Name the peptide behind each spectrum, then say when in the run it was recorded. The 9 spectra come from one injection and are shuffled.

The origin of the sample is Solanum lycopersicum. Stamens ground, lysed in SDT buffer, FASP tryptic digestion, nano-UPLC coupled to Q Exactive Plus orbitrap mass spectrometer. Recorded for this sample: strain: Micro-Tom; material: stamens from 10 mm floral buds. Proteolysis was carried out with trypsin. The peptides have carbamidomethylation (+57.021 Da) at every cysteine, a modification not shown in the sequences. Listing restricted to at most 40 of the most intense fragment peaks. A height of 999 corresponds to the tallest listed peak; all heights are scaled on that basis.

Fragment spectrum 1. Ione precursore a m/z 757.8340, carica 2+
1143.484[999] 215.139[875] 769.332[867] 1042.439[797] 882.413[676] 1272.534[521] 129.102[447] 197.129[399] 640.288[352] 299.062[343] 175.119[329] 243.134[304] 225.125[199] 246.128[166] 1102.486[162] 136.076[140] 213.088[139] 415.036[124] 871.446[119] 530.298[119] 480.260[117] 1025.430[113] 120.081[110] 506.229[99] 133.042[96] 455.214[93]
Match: EIETCIECSAFR
Match probability: 99%
Competing matches: none close
Interpreted peaks: imm F at 120.081; imm C(cam) at 133.042; y1 at 175.119; a2 at 215.139; b2-H2O at 225.125; b2 at 243.134; b4-H2O at 455.214; y4 at 480.260; y5 at 640.288; y6 at 769.332; y7 at 882.413; y8 at 1042.439; y9 at 1143.484; y10 at 1272.534
RT (min): 59.9

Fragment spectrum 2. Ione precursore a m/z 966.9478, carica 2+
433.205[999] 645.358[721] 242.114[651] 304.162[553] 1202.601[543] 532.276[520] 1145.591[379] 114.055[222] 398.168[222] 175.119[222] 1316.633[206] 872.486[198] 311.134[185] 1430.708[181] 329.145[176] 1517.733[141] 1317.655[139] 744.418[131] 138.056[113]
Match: [+42.0106]-AQSSSNNGGTDQVLVEER
Match probability: 99%
Competing matches: none close
Interpreted peaks: b1 at 114.055; y1 at 175.119; b2 at 242.114; y2 at 304.162; b3-H2O at 311.134; b3 at 329.145; b4-H2O at 398.168; y3 at 433.205; y4 at 532.276; y5 at 645.358; y6 at 744.418; y7 at 872.486; y10 at 1145.591; y11 at 1202.601; y12 at 1316.633; y14 at 1517.733
RT (min): 47.7

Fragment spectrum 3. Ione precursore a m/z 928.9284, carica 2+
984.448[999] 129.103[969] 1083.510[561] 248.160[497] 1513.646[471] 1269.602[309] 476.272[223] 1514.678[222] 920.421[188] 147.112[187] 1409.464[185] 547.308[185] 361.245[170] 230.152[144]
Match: NTKDEWVCNYADLTK
Match probability: 99%
Competing matches: none close
Interpreted peaks: y1-H2O at 129.103; y1 at 147.112; y2-H2O at 230.152; y2 at 248.160; y3 at 361.245; y4 at 476.272; y5 at 547.308; p-NH3++ at 920.421; y8 at 984.448; y9 at 1083.510; y10 at 1269.602; y12 at 1513.646
RT (min): 61.6

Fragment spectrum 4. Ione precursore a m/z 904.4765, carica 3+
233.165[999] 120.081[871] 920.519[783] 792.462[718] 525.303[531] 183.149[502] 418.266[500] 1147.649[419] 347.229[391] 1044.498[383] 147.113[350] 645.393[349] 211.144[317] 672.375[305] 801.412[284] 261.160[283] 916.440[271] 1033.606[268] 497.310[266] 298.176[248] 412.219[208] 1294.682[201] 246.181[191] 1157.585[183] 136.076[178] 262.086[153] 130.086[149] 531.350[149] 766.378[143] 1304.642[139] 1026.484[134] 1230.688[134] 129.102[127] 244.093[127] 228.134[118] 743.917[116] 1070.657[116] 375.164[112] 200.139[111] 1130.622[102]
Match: FIPLSGGIFEDQLM[+15.9949]NLQFNIATVK
Match probability: 99%
Competing matches: none close
Interpreted peaks: imm F at 120.081; y1-H2O at 129.102; y1-NH3 at 130.086; y1 at 147.113; int(IP-CO) at 183.149; int(NL-CO) at 200.139; int(IP) at 211.144; int(NL) at 228.134; a2 at 233.165; int(DQ) at 244.093; y2 at 246.181; b2 at 261.160; int(M[+15.9949]N) at 262.086; int(PLS) at 298.176; y3 at 347.229; int(PLSGG) at 412.219; y4 at 418.266; int(PLSGGI) at 525.303; y5 at 531.350; y6 at 645.393; b7 at 672.375; y7 at 792.462; y8 at 920.519; y9 at 1033.606; y10-NH3 at 1130.622; y10 at 1147.649; y11-CH4SO at 1230.688; y11 at 1294.682; b12 at 1304.642
RT (min): 113.2

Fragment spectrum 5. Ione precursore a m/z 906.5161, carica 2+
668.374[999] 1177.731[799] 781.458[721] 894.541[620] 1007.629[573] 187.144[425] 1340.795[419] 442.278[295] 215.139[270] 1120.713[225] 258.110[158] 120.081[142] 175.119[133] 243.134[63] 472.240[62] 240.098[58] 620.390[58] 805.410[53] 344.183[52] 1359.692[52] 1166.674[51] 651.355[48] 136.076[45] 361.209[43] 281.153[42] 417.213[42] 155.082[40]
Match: TLEQYGLLILPEGPLR
Match probability: 99%
Competing matches: none close
Interpreted peaks: imm Y at 136.076; int(GP) at 155.082; y1 at 175.119; a2 at 187.144; b2 at 215.139; int(EQ-H2O) at 240.098; int(LE) at 243.134; int(EQ) at 258.110; b3 at 344.183; y4 at 442.278; b4 at 472.240; y6 at 668.374; y7 at 781.458; b7 at 805.410; y8 at 894.541; y9 at 1007.629; y10 at 1120.713; y11 at 1177.731; y12 at 1340.795
RT (min): 100.1

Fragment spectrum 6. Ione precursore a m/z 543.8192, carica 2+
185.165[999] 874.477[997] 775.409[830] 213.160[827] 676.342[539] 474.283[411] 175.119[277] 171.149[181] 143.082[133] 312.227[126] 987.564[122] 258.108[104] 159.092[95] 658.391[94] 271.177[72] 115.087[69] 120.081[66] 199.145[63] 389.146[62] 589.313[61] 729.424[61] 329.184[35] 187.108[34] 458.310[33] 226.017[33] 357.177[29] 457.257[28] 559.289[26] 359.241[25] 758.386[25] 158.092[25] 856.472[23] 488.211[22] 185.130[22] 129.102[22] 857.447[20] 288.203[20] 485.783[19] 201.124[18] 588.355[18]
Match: VLVVSDWIR
Match probability: 99%
Competing matches: none close
Interpreted peaks: y1-NH3 at 158.092; imm W at 159.092; int(VV-CO) at 171.149; y1 at 175.119; a2 at 185.165; int(VS) at 187.108; int(VV) at 199.145; b2 at 213.160; y2-NH3 at 271.177; y2 at 288.203; b3 at 312.227; int(SDW) at 389.146; y3-NH3 at 457.257; y3 at 474.283; int(VSDW) at 488.211; y4 at 589.313; y5 at 676.342; y6-NH3 at 758.386; y6 at 775.409; y7-H2O at 856.472; y7-NH3 at 857.447; y7 at 874.477; y8 at 987.564
Further peaks fit a co-eluting peptide: AADVLAAANTAAEVALR (3+), giving b2 at 143.082; b3 at 258.108; b4 at 357.177; y3 at 359.241; y4 at 458.310; y6 at 658.391; y7 at 729.424
RT (min): 81.2

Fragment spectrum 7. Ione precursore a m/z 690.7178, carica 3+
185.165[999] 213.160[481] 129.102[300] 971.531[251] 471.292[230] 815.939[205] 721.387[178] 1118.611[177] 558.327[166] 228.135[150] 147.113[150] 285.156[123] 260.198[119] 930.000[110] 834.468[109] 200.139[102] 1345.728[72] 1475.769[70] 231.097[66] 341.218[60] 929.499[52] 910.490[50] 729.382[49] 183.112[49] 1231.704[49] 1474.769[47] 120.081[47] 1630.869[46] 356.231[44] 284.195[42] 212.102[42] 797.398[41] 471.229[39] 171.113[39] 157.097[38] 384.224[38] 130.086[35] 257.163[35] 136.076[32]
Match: LVAGVGVENLFHLYSPNLK
Match probability: 99%
Competing matches: none close
Interpreted peaks: imm F at 120.081; y1-H2O at 129.102; y1-NH3 at 130.086; imm Y at 136.076; y1 at 147.113; int(GV) at 157.097; int(VA) at 171.113; a2 at 185.165; int(NL-CO) at 200.139; int(PN) at 212.102; b2 at 213.160; int(NL) at 228.135; y2 at 260.198; b3 at 284.195; int(AGVG) at 285.156; b4 at 341.218; y3-H2O at 356.231; y4 at 471.292; y5 at 558.327; y6 at 721.387; y12-NH3++ at 729.382; y14++ at 815.939; y7 at 834.468; y17++ at 929.499; y17++ 13C at 930.000; y8 at 971.531; y9 at 1118.611; y11 at 1345.728; y12 at 1474.769; y12 13C at 1475.769; y14 at 1630.869
RT (min): 96.9

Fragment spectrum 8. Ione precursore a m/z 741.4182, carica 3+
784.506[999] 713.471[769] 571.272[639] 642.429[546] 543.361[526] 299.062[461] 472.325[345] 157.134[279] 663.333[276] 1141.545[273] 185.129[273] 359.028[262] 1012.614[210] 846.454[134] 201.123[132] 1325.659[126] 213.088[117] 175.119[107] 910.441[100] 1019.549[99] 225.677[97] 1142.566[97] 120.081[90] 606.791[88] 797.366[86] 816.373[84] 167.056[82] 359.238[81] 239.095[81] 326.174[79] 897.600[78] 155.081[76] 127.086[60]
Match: IAPDLSKQDLEDIAAVALALR
Match probability: 99%
Competing matches: none close
Interpreted peaks: a2 at 157.134; y1 at 175.119; b2 at 185.129; int(LS) at 201.123; int(PD) at 213.088; int(PDL) at 326.174; y3 at 359.238; y4 at 472.325; y5 at 543.361; y6 at 642.429; b12++ at 663.333; y7 at 713.471; y8 at 784.506; y10 at 1012.614; b12 at 1325.659
RT (min): 108.5

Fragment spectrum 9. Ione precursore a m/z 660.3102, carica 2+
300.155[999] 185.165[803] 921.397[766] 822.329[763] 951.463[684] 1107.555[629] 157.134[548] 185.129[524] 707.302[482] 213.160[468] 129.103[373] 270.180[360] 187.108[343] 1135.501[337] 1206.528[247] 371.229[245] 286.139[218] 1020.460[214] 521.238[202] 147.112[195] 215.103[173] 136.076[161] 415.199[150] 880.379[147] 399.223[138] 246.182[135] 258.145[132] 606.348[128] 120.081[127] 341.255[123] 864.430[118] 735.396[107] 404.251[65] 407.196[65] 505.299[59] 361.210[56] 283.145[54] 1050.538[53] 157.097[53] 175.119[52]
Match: IADVVDGENMEK
Match probability: 99%
Competing matches: none close
Interpreted peaks: y1-H2O at 129.103; y1 at 147.112; a2 at 157.134; b2 at 185.129; int(DV-CO) at 187.108; int(DV) at 215.103; y2-H2O at 258.145; int(ADV) at 286.139; b3 at 300.155; a4 at 371.229; b4 at 399.223; y3 at 407.196; y4 at 521.238; y6 at 707.302; y7 at 822.329; y8 at 921.397; y9 at 1020.460; y10 at 1135.501; y11 at 1206.528
RT (min): 43.9